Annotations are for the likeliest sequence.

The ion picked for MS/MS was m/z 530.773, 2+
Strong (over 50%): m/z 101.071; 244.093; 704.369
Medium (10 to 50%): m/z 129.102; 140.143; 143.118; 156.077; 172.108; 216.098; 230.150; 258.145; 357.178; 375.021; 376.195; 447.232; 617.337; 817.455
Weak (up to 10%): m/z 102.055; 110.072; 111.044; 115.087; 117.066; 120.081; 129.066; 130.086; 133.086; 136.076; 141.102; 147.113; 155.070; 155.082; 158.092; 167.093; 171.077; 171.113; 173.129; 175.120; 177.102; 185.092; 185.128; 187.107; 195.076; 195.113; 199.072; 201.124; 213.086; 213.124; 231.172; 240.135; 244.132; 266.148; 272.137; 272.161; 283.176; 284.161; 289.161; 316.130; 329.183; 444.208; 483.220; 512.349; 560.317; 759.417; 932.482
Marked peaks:
175.120 → y1 +R
289.161 → y3 +GG
376.195 → y4 +S
447.232 → y5 +A
560.317 → y6 +I
617.337 → y7 +G
704.369 → y8 +S
817.455 → y9 +L
932.482 → y10 +D
129.066 → b1 +(cam)-A
244.093 → b2 +D
357.178 → b3 +L
444.208 → b4 +S
158.092 → y1-NH3
272.137 → y3-NH3
483.220 → b5-H2O
101.071 → a1
216.098 → a2
329.183 → a3
143.118 → internal-GI-CO
171.113 → internal-GI
173.129 → internal-LS-CO
185.128 → internal-IA
201.124 → internal-LS
240.135 → internal-LSG-H2O
258.145 → internal-LSG
272.161 → internal-IAS
Possible sequences:
1. (cam)-ADLSGIASGGR	0.90
Modifications: carbamidomethylation on the N-terminus
Elemental formula: C42H73N15O17
Calculated mass: 1059.5309 Da
Backbone bonds with an ion: 9 of 10
Neutral mass: 1059.531 Da
Order taken from the database: none

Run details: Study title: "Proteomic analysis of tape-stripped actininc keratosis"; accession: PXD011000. The sample under study is from Homo sapiens. Conditions of this sample: material: skin stratum corneum (tape strip); clinical group: normal skin. The protease used was trypsin. Instrument: Q Exactive (fragmentation by HCD).